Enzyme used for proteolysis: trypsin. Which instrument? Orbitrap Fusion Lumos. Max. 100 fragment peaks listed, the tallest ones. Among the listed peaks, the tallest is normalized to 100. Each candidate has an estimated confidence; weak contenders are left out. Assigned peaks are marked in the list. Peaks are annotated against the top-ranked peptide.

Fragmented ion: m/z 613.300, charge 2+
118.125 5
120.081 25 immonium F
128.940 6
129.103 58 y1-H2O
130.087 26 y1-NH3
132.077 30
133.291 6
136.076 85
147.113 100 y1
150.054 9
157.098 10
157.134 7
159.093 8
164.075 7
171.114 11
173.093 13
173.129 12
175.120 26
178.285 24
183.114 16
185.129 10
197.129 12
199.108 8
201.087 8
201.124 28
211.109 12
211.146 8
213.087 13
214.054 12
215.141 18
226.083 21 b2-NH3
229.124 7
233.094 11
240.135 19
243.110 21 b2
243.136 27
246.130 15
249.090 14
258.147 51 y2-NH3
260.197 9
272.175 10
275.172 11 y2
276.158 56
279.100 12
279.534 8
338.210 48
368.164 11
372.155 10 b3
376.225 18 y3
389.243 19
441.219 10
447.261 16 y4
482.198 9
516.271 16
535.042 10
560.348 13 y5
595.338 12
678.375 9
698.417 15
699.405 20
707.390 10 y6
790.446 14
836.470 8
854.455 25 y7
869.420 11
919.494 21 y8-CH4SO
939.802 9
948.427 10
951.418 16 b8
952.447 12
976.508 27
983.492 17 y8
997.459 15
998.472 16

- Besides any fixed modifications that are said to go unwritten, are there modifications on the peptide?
  Yes, it bears oxidation on M5.

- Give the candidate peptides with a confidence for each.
  NQEFM[Oxidation]LATQK, 99%

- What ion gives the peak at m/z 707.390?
  The peak at m/z 707.390 is assigned to y6, which represents the last 6 residues (MLATQK), charge 1+.

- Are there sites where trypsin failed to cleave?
  Missed cleavages: none.